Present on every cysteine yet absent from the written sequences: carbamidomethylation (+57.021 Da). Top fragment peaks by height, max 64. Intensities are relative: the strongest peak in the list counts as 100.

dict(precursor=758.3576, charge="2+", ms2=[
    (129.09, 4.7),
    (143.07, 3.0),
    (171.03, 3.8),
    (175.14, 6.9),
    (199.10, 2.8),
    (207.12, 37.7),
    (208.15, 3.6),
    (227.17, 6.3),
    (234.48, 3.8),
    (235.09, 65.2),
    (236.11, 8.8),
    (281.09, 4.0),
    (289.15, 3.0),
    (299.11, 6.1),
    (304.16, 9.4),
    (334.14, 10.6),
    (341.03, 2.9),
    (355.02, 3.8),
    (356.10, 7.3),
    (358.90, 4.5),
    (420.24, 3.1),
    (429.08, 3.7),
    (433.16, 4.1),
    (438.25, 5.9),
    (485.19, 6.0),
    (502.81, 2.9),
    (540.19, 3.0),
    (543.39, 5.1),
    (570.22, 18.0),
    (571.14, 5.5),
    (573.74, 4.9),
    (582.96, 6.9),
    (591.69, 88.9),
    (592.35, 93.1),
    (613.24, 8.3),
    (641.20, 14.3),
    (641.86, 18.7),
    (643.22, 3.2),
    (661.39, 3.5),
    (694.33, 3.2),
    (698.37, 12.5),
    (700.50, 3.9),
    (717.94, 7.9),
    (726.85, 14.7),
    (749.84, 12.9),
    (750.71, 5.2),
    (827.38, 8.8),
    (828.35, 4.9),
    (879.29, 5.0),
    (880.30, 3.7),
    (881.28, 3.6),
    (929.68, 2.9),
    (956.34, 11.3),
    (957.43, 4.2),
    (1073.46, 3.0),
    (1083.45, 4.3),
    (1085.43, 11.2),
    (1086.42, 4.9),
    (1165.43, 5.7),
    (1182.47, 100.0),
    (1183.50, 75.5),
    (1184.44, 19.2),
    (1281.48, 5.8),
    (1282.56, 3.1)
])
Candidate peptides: {"SFVPEEEKHEER": "99%"}
Modified residues: none
Calculated monoisotopic mass: 1514.7001 Da
Matched intensity: 61%
Backbone bonds with an ion: 10 of 11
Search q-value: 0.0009
Protein's organism: Homo sapiens
Observed mass: 1514.701 Da
Marked peaks:
175.14 y1
207.12 a2
235.09 b2
304.16 y2
334.14 b3
433.16 y3
570.22 y4
571.14 y4 isotope
591.69 y9++
641.20 y10++
698.37 y5
827.38 y6
828.35 y6 isotope
956.34 y7
957.43 y7 isotope
1083.45 b9
1085.43 y8
1086.42 y8 isotope
1165.43 y9-NH3
1182.47 y9
1183.50 y9 isotope
1281.48 y10
1282.56 y10 isotope

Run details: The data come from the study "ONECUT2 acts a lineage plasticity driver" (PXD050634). The sample was sourced from Homo sapiens. The study examines how the transcription factor ONECUT2 drives lineage plasticity and resistance to hormonal therapy in prostate cancer. Recorded for this sample: treatment: Myc-Trap pull-down (bait ONECUT2-myc); extract: Myc-Trap immunoprecipitate, in-gel tryptic digest. Proteins were subjected to digestion with trypsin. Instrument for these spectra: Orbitrap Fusion Lumos. Expect fragment mass errors of up to 0.5 m/z.